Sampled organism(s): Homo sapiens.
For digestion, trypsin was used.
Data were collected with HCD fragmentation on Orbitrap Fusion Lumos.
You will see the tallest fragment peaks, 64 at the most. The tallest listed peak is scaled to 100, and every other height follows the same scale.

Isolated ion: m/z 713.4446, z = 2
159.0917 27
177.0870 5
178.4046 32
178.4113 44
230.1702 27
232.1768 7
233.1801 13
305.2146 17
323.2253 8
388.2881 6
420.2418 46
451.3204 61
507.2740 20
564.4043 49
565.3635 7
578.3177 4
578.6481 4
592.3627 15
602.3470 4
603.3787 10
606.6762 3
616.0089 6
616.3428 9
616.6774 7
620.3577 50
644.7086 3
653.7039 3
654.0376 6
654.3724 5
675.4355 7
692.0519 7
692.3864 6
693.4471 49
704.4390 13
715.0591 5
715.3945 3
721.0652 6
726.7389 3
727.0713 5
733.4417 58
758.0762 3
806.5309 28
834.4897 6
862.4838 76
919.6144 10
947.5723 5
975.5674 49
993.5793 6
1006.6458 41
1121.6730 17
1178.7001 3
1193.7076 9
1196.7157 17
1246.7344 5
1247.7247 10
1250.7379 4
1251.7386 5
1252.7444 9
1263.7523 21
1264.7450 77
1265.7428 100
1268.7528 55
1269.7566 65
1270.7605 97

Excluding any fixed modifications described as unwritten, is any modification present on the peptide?
Yes, a TMTpro tag on the N-terminus and a TMTpro tag on K7.

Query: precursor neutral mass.
The value is 1424.875 Da, the product of (m/z − 1.00728) and 2.

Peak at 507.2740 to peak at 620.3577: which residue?
Observed difference: 113.0837. Matching residue: leucine or isoleucine (L/I). Residue mass: 113.0841.

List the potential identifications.
[+304.2071]-DSLIELK[+304.2071] (confidence 99%)

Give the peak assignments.
cleaved tag = 305.2146; b1 = 420.2418; y1 = 451.3204; b2 = 507.2740; y2 = 564.4043; a3 = 592.3627; b3-H2O = 602.3470; b3 = 620.3577; y3-H2O = 675.4355; y3 = 693.4471; p-H2O^2 = 704.4390; b4 = 733.4417; y4 = 806.5309; a5 = 834.4897; b5 = 862.4838; y5 = 919.6144; a6 = 947.5723; b6 = 975.5674; y6 = 1006.6458

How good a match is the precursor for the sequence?
m/z (calc) = 713.4441; error = +0.8 ppm.